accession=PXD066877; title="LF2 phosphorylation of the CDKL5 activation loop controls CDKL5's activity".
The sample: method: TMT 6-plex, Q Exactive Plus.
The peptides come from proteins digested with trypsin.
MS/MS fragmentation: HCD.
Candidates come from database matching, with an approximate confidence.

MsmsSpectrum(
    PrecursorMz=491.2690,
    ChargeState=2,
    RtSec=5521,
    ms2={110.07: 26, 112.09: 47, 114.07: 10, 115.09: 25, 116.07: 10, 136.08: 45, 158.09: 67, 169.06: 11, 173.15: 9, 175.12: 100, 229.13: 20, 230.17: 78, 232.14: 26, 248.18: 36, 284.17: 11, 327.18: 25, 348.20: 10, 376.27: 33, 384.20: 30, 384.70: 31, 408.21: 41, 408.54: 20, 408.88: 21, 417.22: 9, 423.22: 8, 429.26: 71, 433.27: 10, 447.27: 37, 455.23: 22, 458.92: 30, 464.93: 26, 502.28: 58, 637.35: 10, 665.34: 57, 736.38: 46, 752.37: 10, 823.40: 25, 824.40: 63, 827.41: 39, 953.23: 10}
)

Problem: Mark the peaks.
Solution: 175.12: y1+; 502.28: b3+; 665.34: b4+; 736.38: b5+; 158.09: y1-NH3+; 229.13: y2-NH3+; 637.35: a4+; 112.09: imm R-NH3; 136.08: imm Y; 230.17: whole tag

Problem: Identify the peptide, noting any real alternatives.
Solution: {"[TMT6plex]-GNTYAAR": "95%"}